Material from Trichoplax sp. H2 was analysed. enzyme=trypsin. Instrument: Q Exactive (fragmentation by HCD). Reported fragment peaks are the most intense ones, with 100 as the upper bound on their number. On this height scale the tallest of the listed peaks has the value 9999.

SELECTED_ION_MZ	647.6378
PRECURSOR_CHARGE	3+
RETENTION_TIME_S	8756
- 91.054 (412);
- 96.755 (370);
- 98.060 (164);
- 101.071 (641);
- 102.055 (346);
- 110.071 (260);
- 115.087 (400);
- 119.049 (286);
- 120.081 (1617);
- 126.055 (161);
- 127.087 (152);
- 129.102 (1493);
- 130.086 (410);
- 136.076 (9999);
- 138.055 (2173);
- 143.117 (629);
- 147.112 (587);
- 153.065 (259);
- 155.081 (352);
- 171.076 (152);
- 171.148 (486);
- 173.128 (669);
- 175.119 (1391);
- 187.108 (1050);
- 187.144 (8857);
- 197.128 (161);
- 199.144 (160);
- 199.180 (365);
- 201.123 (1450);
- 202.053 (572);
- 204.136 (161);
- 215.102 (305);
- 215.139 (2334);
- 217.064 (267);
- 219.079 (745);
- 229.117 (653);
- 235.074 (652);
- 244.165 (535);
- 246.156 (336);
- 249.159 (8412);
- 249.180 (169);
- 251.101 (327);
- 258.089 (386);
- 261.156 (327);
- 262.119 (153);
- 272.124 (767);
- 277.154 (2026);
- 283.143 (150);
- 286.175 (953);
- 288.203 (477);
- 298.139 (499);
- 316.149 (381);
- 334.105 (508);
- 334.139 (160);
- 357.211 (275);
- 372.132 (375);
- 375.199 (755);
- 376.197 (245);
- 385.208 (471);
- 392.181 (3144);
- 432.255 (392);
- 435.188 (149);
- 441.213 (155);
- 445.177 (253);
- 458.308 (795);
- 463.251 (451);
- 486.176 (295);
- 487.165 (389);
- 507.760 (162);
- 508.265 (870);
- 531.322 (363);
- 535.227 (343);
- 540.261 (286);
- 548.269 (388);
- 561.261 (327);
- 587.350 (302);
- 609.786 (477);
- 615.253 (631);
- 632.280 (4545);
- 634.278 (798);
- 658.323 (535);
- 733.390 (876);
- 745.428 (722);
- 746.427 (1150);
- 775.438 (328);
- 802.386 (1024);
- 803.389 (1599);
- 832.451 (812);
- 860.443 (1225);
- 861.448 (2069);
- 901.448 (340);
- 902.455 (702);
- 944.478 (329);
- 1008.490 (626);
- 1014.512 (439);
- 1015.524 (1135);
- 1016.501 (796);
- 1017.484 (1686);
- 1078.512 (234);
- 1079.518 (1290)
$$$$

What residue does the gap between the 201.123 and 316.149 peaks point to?
With a residue mass of 115.027, aspartate (D) matches the gap of 115.026.

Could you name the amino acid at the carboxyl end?
R = arginine.

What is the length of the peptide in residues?
Its length is 16 residues.

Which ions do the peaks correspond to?
imm. Y 136.076
imm. F 120.081
b2 201.123
y1 175.119
b7-H2O 802.386
y3 375.199
a2 173.128
y11^2 658.323
b3-H2O 298.139
y10^2 609.786
b3 316.149
imm. E 102.055
y2 246.156
y9^2 561.261

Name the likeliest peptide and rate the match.
  LSDYFPPPYKNDEEAR: confident, 99%
Further peaks fit a co-eluting peptide: YIDVGIPC[Carbamidomethyl]NNK/2 at m/z 646.82, with y1 147.112, y2 261.156, b2 277.154, b3 392.181, y4 535.227, b5 548.269, y5 632.280, y8 901.448